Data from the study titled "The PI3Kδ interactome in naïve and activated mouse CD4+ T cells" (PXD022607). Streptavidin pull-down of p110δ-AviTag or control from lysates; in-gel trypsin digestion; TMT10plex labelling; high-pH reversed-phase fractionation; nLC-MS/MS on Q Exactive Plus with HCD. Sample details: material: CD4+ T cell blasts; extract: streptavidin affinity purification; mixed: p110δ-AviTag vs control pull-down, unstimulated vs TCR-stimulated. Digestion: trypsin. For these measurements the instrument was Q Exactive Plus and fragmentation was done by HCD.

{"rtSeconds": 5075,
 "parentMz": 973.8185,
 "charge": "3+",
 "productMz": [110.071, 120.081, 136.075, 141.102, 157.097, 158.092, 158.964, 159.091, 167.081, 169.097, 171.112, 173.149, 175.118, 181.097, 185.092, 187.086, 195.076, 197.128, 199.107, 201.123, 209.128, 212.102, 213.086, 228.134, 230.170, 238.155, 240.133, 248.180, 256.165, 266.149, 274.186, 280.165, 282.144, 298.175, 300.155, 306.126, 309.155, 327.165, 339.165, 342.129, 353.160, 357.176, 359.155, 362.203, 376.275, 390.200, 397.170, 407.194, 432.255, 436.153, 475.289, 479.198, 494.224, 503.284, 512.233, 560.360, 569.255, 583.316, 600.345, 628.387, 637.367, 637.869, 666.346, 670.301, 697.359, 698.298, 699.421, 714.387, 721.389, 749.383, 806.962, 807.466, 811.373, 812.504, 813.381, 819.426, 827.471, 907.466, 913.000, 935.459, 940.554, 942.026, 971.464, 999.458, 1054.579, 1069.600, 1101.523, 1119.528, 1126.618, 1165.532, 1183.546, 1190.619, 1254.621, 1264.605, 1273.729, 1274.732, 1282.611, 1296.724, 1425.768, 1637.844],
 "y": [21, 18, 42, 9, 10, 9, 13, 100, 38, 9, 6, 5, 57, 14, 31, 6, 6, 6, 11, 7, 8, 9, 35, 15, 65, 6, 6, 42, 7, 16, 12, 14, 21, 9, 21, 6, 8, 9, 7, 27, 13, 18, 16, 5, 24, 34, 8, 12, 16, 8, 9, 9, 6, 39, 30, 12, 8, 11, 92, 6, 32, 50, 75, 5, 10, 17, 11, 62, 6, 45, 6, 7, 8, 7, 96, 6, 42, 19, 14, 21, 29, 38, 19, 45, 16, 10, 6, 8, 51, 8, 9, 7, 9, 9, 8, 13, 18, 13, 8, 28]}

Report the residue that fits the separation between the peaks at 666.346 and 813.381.
The gap is 147.035, which matches methionine (M) with oxidation, residue mass 147.035.

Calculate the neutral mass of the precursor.
That works out to 2918.434 Da: (m/z − 1.00728) × 3.

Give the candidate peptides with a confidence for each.
(+229.16)-C(+57.02)LYM(+15.99)WPSVPDEK(+42.01)GELLNPAGTVR - 90%

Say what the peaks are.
{"y(1)": 175.118, "y(2)": 274.186, "y(4)": 432.255, "y(6)": 600.345, "y(7)": 714.387, "y(8)": 827.471, "y(9)": 940.554, "y(10)": 1069.600, "y(11)": 1126.618, "y(12)": 1296.724, "y(13)": 1425.768, "y(15)": 1637.844, "y(15)^2": 819.426, "b(1)": 390.200, "b(2)": 503.284, "b(3)": 666.346, "b(4)": 813.381, "b(5)": 999.458, "b(7)": 1183.546, "b(8)": 1282.611, "y(1)-17": 158.092, "y(6)-17": 583.316, "y(7)-17": 697.359, "b(4)-64": 749.383, "b(5)-64": 935.459, "b(7)-18": 1165.532, "b(8)-18": 1264.605, "a(1)": 362.203, "a(2)": 475.289, "a(5)": 971.464, "a(8)": 1254.621, "PA-28 internal": 141.102, "PS-28 internal": 157.097, "PS-18 internal": 167.081, "PA internal": 169.097, "PS internal": 185.092, "VP internal": 197.128, "TV internal": 201.123, "NP internal": 212.102, "PD internal": 213.086, "K(+42.01)G internal": 228.134, "EK(+42.01)-18 internal": 282.144, "EK(+42.01) internal": 300.155, "PAGT internal": 327.165, "EK(+42.01)G-18 internal": 339.165, "PDE internal": 342.129, "EK(+42.01)G internal": 357.176, "PDEK(+42.01) internal": 512.233, "PDEK(+42.01)G internal": 569.255, "PDEK(+42.01)GE internal": 698.298, "imm. Y": 136.075, "imm. W": 159.091, "tag ion": 230.170}

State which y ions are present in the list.
y1, y2, y4, y6, y7, y8, y9, y10, y11, y12, y13 and y15.

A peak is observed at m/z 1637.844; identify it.
Assignment for m/z 1637.844: y(15), i.e. the last 15 residues (PDEKGELLNPAGTVR), charge 1+.

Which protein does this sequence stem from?
Phosphatidylinositol 4,5-bisphosphate 3-kinase catalytic subunit delta isoform (Pik3cd, O35904), residues 438 to 460 (other genes whose proteins hold it: 1).